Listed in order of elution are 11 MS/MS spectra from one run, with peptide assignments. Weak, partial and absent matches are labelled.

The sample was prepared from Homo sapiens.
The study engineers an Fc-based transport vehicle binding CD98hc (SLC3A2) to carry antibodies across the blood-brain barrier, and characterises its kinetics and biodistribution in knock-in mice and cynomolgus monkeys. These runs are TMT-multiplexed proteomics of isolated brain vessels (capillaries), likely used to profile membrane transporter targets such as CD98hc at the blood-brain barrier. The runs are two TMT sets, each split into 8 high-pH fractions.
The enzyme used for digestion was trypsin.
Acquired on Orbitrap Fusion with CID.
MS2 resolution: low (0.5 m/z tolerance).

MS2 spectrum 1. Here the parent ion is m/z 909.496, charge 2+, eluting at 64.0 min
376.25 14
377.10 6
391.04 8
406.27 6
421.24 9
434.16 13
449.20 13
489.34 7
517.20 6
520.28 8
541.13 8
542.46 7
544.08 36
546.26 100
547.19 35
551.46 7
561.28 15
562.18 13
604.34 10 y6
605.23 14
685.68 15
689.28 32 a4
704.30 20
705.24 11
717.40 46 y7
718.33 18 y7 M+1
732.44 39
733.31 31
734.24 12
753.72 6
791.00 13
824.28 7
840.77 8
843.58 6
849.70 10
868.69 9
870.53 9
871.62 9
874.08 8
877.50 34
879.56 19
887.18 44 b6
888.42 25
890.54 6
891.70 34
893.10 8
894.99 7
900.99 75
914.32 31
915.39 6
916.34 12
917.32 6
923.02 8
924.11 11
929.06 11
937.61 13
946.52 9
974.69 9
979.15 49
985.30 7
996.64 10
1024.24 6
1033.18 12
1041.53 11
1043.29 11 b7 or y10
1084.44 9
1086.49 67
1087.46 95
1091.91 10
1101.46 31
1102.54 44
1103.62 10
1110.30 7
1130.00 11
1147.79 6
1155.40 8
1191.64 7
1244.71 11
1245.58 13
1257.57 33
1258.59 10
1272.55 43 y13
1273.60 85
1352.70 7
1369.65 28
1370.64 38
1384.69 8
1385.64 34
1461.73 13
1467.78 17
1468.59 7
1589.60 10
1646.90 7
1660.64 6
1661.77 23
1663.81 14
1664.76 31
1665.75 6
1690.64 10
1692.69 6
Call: (tmt)-EWGDGIRGLSLSAAR picked at isotope +1
Estimated confidence: 0.30

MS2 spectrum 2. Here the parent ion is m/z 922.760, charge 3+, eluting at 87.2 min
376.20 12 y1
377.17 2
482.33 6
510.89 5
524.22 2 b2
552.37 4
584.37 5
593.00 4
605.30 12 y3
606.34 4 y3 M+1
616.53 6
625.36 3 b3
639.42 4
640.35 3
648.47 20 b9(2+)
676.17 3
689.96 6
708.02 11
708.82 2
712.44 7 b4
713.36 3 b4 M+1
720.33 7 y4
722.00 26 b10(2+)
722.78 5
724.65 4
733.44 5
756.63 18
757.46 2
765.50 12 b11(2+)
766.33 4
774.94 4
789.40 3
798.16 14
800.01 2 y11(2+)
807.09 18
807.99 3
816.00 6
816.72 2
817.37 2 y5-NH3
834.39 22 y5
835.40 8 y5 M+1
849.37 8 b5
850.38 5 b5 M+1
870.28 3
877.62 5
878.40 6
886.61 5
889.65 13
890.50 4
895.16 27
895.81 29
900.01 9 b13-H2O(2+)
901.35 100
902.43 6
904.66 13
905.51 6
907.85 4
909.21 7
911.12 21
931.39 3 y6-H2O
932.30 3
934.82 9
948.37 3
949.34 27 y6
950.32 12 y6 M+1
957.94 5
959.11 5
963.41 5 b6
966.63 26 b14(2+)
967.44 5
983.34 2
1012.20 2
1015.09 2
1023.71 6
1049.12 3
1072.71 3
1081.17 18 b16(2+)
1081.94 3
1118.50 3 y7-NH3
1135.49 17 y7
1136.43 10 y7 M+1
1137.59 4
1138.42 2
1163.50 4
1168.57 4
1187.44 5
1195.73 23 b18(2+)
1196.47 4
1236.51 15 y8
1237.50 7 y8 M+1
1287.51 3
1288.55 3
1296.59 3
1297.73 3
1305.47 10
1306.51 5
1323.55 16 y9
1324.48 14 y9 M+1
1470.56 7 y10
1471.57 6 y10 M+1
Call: (tmt)-FFTSHNGM(ox)QFSTWDNDNDK(tmt) picked at isotope +1
Estimated confidence: 0.90

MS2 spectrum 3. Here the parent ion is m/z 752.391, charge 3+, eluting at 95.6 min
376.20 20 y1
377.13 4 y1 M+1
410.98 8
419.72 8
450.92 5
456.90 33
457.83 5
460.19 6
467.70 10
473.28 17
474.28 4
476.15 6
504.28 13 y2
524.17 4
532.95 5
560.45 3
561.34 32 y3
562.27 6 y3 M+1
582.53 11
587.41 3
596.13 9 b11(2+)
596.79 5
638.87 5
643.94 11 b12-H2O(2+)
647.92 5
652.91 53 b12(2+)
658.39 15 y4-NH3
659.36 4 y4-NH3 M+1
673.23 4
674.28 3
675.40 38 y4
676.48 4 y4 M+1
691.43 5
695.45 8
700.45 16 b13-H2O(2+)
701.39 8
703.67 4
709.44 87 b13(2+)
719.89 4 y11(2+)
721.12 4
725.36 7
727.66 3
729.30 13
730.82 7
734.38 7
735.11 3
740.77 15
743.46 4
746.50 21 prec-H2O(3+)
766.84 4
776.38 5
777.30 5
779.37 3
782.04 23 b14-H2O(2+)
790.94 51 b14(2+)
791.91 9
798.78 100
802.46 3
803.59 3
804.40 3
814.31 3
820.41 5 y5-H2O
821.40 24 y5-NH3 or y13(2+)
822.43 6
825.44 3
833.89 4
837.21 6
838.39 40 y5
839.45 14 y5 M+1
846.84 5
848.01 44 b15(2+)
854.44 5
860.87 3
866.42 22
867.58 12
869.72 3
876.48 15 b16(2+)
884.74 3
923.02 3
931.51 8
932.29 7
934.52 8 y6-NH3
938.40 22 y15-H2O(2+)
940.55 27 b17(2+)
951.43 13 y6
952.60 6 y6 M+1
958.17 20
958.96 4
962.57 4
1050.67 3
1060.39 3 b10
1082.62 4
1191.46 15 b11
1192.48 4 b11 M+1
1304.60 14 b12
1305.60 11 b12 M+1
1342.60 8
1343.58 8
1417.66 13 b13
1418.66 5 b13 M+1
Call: ITFRPDSADGMLLYNGQK(tmt)
Estimated confidence: 0.99

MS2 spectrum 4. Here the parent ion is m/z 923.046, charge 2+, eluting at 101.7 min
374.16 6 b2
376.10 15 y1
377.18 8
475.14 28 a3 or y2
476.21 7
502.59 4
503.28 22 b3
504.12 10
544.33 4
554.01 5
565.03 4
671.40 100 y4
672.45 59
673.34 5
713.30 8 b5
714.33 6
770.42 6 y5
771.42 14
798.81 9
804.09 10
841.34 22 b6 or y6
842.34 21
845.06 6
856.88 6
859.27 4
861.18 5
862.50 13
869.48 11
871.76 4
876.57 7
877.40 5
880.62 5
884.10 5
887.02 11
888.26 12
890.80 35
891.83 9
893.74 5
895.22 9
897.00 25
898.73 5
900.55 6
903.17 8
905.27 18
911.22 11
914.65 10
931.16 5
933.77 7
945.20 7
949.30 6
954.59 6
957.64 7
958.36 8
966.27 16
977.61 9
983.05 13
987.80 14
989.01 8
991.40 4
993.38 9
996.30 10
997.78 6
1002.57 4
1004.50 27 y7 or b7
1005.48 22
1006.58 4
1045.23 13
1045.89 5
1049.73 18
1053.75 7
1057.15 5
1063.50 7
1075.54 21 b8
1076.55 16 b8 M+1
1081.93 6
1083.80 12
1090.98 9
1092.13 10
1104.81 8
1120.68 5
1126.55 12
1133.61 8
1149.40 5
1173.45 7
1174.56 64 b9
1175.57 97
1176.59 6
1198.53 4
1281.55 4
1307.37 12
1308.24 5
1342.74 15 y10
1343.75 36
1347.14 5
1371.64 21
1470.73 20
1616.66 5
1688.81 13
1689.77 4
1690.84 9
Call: (tmt)-GSEPIQYAVPVVK(tmt)
Estimated confidence: 0.99

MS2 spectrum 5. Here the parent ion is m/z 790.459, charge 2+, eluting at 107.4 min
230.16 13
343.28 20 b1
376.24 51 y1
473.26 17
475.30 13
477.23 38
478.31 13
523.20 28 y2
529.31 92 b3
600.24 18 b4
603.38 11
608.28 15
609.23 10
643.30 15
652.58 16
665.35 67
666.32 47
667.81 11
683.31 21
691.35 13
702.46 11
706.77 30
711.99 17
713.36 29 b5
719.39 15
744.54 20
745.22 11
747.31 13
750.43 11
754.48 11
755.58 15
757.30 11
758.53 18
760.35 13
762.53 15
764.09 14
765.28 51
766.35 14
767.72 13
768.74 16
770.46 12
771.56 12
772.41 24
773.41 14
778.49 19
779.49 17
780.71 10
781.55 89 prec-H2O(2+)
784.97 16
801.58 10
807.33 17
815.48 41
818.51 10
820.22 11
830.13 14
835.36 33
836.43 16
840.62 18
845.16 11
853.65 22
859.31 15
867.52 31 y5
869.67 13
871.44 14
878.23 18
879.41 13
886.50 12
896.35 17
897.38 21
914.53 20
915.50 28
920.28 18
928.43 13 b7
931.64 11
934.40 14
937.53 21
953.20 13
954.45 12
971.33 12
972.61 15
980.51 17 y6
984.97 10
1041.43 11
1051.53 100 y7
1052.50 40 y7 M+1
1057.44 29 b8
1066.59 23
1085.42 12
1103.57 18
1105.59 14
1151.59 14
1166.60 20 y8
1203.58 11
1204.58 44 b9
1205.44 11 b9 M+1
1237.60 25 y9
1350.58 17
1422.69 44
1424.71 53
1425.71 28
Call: (tmt)-LADAINTEFK(tmt)
Estimated confidence: 0.99

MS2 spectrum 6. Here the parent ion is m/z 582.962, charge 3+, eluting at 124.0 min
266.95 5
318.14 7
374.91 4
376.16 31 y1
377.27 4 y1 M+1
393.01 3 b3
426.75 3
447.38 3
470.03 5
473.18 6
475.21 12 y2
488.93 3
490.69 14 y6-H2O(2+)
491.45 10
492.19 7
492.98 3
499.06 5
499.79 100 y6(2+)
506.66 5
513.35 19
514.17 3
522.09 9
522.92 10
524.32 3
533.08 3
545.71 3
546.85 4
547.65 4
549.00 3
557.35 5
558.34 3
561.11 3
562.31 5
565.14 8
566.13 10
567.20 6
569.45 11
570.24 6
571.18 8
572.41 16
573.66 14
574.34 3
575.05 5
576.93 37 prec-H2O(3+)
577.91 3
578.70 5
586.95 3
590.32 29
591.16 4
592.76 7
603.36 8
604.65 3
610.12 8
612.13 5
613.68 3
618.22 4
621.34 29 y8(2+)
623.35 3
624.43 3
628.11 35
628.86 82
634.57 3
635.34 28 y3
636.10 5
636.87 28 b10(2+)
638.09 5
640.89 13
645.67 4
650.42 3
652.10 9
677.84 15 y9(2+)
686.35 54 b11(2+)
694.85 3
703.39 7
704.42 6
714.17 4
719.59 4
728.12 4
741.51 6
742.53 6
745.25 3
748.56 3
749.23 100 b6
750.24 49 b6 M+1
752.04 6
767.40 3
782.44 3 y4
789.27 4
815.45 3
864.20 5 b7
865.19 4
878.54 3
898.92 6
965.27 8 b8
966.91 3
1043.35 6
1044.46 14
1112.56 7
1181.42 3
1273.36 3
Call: TYQIGWDTFC(cam)VK(tmt)
Estimated confidence: 0.99

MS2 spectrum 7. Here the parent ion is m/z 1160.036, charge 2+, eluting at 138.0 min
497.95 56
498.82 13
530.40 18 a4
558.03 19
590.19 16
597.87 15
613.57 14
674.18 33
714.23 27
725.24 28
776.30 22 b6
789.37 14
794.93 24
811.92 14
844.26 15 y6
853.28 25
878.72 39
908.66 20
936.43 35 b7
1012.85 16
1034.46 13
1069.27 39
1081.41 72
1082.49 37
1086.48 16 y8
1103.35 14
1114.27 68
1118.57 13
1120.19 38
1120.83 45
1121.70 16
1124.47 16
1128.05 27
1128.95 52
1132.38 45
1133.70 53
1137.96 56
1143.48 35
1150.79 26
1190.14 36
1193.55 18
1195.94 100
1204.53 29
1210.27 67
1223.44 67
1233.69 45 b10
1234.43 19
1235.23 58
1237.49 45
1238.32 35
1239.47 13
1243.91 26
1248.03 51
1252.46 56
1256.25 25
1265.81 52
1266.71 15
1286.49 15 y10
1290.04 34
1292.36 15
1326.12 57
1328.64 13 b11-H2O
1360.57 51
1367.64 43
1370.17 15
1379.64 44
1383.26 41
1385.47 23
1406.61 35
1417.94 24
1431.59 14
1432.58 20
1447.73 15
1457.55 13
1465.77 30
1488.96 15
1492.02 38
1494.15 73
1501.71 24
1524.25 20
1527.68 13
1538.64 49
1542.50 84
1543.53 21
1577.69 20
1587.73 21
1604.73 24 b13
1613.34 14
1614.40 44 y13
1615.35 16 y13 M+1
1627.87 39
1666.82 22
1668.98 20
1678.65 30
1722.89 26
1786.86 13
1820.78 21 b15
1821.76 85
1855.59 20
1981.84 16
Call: (tmt)-TGGLFAC(cam)PLSLEETDC(cam)YR(cit)
Estimated confidence: 0.30

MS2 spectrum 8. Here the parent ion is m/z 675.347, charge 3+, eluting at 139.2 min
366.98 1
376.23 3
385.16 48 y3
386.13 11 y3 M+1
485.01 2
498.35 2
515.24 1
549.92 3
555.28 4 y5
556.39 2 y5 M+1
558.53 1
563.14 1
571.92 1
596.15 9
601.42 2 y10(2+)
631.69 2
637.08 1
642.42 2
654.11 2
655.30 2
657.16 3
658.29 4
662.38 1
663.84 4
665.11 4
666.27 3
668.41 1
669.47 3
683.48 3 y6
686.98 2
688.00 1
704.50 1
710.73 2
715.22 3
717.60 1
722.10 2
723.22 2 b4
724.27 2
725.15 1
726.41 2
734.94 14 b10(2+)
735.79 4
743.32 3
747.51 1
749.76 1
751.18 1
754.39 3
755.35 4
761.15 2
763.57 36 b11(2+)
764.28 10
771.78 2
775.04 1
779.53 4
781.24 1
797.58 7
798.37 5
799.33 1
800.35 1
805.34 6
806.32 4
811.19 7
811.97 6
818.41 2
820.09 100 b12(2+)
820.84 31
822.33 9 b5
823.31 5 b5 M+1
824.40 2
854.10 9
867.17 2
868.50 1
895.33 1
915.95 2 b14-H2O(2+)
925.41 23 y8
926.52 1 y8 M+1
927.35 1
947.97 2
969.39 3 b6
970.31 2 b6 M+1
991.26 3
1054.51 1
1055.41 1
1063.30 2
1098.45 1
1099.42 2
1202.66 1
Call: (tmt)-DAFC(cam)VFEQNQGLPLR picked at isotope +1
Estimated confidence: 0.90

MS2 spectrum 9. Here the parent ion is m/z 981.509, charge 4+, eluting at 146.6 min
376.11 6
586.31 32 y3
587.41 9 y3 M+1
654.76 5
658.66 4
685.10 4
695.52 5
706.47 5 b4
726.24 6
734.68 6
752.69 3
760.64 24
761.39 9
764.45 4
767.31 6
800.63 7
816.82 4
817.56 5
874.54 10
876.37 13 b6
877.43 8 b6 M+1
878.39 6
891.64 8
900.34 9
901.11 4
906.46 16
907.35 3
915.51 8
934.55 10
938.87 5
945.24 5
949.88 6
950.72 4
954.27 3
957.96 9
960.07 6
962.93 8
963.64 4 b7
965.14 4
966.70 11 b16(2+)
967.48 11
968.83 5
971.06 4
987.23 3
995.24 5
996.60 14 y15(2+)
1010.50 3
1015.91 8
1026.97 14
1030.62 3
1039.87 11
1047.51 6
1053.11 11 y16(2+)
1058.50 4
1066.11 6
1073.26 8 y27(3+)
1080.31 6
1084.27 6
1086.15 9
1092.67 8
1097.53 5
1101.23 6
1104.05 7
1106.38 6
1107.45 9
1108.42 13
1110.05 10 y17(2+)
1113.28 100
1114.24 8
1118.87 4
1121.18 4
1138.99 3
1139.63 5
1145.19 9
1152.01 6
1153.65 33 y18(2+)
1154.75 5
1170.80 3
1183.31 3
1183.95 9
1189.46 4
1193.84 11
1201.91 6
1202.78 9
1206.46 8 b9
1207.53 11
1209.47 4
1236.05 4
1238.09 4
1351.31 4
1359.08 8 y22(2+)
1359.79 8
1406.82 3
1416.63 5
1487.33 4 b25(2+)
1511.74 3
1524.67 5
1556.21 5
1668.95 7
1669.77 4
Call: (tmt)-GQYQGLSQDPNSLSNLDQDLPN(deam)NMIHQVPIK(tmt)
Estimated confidence: 0.50
Alternative assignments: (tmt)-GQYQGLSQDPNSLSNLDQ(deam)DLPNNMIHQVPIK(tmt) (confidence 0.30); (tmt)-GQYQGLSQDPNSLSNLDQDLPNN(deam)MIHQVPIK(tmt) (confidence 0.10)
Positional isomers that this scan does not fully resolve.

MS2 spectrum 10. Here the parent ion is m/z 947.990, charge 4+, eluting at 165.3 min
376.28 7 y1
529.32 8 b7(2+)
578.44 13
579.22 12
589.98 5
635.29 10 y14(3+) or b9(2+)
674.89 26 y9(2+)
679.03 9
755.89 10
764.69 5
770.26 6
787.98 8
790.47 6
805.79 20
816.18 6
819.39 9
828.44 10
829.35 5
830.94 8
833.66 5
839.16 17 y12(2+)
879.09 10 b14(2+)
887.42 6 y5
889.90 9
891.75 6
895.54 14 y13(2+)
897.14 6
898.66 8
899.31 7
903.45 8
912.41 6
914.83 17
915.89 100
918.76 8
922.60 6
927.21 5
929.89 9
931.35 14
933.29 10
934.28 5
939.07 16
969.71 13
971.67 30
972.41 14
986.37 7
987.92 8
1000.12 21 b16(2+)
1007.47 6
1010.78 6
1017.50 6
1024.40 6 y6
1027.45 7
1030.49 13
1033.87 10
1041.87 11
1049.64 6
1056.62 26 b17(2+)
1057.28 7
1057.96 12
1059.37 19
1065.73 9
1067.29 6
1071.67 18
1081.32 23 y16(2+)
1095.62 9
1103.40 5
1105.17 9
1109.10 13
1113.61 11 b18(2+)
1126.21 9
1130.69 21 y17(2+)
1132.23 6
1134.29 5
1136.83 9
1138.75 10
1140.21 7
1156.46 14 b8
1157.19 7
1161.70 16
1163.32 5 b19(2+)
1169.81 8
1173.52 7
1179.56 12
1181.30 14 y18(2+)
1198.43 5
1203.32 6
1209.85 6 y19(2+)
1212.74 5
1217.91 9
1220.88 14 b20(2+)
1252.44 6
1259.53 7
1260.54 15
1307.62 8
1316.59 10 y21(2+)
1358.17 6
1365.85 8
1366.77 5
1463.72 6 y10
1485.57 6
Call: (tmt)-REEEANVVLTGTVEEILNVDPVQHTYSC(cam)K(tmt) picked at isotope +1
Estimated confidence: 0.40
Alternative assignments: (tmt)-REEEANVVLTGTVEEILN(deam)VDPVQHTYSC(cam)K(tmt) (confidence 0.25); (tmt)-REEEANVVLTGTVEEILNVDPVQ(deam)HTYSC(cam)K(tmt) (confidence 0.20)

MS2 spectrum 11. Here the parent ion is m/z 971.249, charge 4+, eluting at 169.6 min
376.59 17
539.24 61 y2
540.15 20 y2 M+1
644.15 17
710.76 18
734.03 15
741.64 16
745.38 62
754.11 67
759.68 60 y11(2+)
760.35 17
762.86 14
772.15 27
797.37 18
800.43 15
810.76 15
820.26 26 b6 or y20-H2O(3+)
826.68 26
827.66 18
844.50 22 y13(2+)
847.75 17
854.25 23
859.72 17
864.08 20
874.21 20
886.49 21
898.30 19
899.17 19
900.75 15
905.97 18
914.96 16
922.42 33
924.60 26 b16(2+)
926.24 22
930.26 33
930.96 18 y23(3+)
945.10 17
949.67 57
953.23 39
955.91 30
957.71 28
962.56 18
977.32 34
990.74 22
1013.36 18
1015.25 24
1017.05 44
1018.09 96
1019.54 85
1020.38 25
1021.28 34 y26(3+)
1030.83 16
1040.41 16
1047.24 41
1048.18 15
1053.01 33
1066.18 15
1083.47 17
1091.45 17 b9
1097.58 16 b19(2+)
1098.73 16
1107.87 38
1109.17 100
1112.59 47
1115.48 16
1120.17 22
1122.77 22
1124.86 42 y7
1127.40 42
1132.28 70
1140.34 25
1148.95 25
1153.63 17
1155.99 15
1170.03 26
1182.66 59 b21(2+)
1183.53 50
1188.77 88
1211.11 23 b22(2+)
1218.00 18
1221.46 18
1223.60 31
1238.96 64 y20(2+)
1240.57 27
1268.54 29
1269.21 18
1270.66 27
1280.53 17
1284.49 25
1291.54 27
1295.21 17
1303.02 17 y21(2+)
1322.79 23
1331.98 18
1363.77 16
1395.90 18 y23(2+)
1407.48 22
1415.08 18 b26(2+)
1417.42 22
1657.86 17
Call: (tmt)-IESSSSTVAEGQTLDLSC(cam)VVAGQAHAQVTWYK(tmt) picked at isotope +1
Estimated confidence: 0.45
Alternative assignments: (tmt)-IESSSSTVAEGQTLDLSC(cam)VVAGQ(deam)AHAQVTWYK(tmt) (confidence 0.40)
The extra dalton could be deamidation or an isotope peak.